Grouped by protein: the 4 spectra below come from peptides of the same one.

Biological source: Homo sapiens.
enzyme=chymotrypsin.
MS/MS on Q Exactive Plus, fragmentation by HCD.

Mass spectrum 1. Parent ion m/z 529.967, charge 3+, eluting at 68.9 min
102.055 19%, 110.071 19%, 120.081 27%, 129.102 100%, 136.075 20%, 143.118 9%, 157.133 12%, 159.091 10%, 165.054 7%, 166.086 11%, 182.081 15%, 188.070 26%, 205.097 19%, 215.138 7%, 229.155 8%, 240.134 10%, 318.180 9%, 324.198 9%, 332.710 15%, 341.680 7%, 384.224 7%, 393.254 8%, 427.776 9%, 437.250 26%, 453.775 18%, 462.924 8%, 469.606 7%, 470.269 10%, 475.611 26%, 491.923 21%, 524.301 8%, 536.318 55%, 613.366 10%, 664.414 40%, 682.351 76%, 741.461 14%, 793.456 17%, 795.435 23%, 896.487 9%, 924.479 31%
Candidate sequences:
1) ALREPDLEKVVRY (99%)
Assigned peaks: 182.08 y1 +Y, 437.25 y3 +VR, 536.32 y4 +V, 664.41 y5 +K, 332.71 y5 2+, 793.46 y6 +E, 453.78 y7 2+ +L, 470.27 b4, 682.35 b6 +PD, 341.68 b6 2+, 795.44 b7 +L, 924.48 b8 +E, 157.13 a2, 896.49 a8, 102.06 imm(E), 136.08 imm(Y)

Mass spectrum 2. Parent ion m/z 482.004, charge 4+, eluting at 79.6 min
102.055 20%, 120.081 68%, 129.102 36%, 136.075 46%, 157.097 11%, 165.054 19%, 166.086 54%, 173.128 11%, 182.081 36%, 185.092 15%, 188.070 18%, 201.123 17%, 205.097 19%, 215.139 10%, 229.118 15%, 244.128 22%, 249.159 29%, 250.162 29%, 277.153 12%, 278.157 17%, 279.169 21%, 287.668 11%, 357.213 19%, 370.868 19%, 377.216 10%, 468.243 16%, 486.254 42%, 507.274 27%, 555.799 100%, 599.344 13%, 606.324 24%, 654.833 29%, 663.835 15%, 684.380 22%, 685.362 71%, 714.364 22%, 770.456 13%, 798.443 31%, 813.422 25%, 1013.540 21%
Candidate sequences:
1) KDLELDTPSIEKRFAY (99%)
Assigned peaks: 182.08 y1 +Y, 684.38 y5, 813.42 y6 +E, 1013.54 y8 +SI, 507.27 y8 2+, 555.80 y9 2+ +P, 370.87 y9 3+, 606.32 y10 2+ +T, 663.84 y11 2+ +D, 244.13 b2 +KD, 357.21 b3 +L, 486.25 b4 +E, 714.36 b6 +LD, 685.36 b12 2+, 654.83 y11-H2O 2+, 468.24 b4-H2O, 157.10 internal-PS-CO, 173.13 internal-SI-CO, 185.09 internal-PS, 201.12 internal-SI, 229.12 internal-DL, 102.06 imm(E), 120.08 imm(F), 136.08 imm(Y)

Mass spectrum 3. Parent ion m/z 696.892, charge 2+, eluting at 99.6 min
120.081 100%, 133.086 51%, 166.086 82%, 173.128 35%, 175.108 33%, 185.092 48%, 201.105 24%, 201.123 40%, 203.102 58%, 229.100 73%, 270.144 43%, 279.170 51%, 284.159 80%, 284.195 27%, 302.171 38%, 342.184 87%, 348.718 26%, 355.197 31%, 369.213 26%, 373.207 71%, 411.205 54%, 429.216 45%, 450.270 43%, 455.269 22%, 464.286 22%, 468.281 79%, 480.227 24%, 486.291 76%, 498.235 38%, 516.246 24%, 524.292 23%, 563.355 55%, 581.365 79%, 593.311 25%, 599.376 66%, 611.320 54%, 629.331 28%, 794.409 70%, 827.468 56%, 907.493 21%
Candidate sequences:
1) TTVALLPMLSSLF (99%)
Assigned peaks: 166.09 y1 +F, 279.17 y2 +L, 794.41 y7, 907.49 y8 +L, 203.10 b2 +TT, 302.17 b3 +V, 373.21 b4 +A, 486.29 b5 +L, 599.38 b6 +L, 827.47 b8 +PM, 185.09 b2-H2O, 284.16 b3-H2O, 355.20 b4-H2O, 468.28 b5-H2O, 581.37 b6-H2O, 175.11 a2, 173.13 internal-TV-CO, 201.11 internal-PM-CO, 201.12 internal-TV, 229.10 internal-PM, 284.20 internal-VAL, 342.18 internal-LPM, 429.22 internal-PMLS, 455.27 internal-LLPM, 516.25 internal-PMLSS, 629.33 internal-PMLSSL, 120.08 imm(F)

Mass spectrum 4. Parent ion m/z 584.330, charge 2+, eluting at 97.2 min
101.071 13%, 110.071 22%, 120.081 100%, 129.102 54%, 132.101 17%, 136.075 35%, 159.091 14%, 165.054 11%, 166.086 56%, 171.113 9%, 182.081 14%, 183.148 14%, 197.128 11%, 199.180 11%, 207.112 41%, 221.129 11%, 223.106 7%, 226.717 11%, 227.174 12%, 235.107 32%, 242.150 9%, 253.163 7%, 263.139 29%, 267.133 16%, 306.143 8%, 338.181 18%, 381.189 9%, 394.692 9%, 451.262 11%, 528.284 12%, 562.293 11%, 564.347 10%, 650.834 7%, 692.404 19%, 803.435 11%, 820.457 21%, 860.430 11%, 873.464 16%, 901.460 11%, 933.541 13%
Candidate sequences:
1) SFLQQLIRY (99%)
Assigned peaks: 182.08 y1 +Y, 338.18 y2 +R, 451.26 y3 +I, 564.35 y4 +L, 692.40 y5 +Q, 820.46 y6 +Q, 933.54 y7 +L, 235.11 b2 +SF, 803.44 y6-NH3, 207.11 a2, 199.18 internal-LI-CO, 227.17 internal-LI, 242.15 internal-LQ, 101.07 imm(Q), 120.08 imm(F), 136.08 imm(Y)

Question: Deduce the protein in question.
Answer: Ryanodine receptor 2 (RYR2, Q92736).